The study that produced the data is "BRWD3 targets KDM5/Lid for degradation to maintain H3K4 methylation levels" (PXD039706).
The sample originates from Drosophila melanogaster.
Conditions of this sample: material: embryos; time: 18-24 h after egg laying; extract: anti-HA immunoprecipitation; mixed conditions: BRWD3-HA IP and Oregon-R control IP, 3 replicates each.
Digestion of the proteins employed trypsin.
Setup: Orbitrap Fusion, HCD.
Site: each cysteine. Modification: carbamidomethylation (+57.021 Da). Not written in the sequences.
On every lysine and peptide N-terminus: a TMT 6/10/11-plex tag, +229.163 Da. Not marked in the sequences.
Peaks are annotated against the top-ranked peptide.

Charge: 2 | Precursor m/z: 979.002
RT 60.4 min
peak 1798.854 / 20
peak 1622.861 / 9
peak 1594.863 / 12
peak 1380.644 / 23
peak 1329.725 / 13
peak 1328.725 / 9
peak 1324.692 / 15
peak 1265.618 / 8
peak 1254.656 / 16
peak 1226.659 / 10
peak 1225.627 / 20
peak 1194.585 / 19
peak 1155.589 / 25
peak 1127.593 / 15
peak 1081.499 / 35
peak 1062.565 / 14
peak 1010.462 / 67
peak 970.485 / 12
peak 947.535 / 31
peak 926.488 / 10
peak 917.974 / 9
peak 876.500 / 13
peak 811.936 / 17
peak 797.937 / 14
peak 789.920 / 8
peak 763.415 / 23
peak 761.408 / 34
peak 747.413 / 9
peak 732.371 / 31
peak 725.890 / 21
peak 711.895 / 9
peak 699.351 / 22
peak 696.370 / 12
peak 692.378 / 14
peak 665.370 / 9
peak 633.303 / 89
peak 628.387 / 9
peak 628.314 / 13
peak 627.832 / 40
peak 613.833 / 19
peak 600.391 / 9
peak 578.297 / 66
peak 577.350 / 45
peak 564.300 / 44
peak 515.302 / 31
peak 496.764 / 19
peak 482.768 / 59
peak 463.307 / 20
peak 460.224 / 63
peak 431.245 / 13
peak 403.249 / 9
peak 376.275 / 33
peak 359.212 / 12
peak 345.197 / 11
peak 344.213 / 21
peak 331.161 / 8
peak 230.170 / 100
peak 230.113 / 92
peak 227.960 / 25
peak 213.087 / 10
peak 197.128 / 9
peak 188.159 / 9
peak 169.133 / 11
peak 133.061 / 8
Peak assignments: y1+ +K = 376.275 | y2+ +S = 463.307 | y3+ +N = 577.350 | y4+ +D = 692.378 | y5+ +A = 763.415 | y6+ +L = 876.500 | y7+ +A = 947.535 | y8+ +D = 1062.565 | y9+ +Y = 1225.627 | y10+ +V = 1324.692 | b1+ +N = 344.213 | b2+ +S = 431.245 | b4+ +SD = 633.303 | b5+ +V = 732.371 | b7+ +YD = 1010.462 | b8+ +A = 1081.499 | b9+ +L = 1194.585 | b10+ +A = 1265.618 | b11+ +D = 1380.644 | a2+ = 403.249 | precursor-NH3++ = 970.485 | cleaved tag = 230.170
Putative peptide: NSSDVYDALADNSK
Conf.: very strong
Alternatives: -
Modified residues: only the fixed ones
Calculated monoisotopic mass: 1955.9842 Da
Bond coverage: 12 of 13
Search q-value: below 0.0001
Source protein: Serine protease HTRA2, mitochondrial (HtrA2, Q9VFJ3)